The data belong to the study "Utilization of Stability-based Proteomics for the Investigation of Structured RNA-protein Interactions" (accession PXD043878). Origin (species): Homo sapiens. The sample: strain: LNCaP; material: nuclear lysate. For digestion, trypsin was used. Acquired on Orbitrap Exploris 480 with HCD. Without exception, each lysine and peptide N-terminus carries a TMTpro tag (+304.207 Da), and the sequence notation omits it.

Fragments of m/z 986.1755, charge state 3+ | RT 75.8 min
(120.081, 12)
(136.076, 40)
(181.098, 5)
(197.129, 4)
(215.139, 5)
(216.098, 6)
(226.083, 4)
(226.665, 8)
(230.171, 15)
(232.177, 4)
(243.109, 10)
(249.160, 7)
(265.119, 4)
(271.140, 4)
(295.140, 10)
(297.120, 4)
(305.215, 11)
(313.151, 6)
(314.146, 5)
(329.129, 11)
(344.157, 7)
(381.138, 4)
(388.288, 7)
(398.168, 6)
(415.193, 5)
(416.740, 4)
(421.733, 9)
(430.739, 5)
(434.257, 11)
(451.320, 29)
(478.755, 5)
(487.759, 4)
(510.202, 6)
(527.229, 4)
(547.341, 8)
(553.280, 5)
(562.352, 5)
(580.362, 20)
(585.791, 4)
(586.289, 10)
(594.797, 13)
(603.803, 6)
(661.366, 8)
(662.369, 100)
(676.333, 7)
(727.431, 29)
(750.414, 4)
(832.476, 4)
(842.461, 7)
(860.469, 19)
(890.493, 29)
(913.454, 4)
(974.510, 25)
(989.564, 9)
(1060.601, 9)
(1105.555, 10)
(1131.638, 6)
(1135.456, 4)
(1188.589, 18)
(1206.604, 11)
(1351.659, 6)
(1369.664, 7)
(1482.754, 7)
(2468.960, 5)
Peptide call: ELDPTNMTYITNQAAVYFEK
Estimated probability: 99%
Precursor mass error: -4.7 ppm
Intensity explained: 74%
Cleavages seen: 16 of 19
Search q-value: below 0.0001
Protein match: Stress-induced-phosphoprotein 1 (STIP1, P31948)
Position in protein: 253-272
Observed mass: 2955.505 Da
Residues the ladder does not order: P4-T5, T11-Q13
Assigned peaks:
  451.32 y1
  580.36 y2
  727.43 y3
  890.49 y4
  989.56 y5
  1060.60 y6
  1131.64 y7
  434.26 b1
  547.34 b2
  662.37 b3
  860.47 b5
  974.51 b6
  1105.56 b7
  1206.60 b8
  1369.66 b9
  1482.75 b10
  562.35 y2-H2O
  842.46 b5-H2O
  1188.59 b8-H2O
  1351.66 b9-H2O
  832.48 a5
  197.13 int. IT-H2O
  215.14 int. IT
  216.10 int. TN
  243.11 int. NQ
  265.12 int. TY
  271.14 int. QAA
  295.14 int. PTN-H2O
  313.15 int. PTN
  314.15 int. NQA
  344.16 int. TNQ
  415.19 int. TNQA
  510.20 int. NMTY
  120.08 immonium F
  136.08 immonium Y
  305.22 whole tag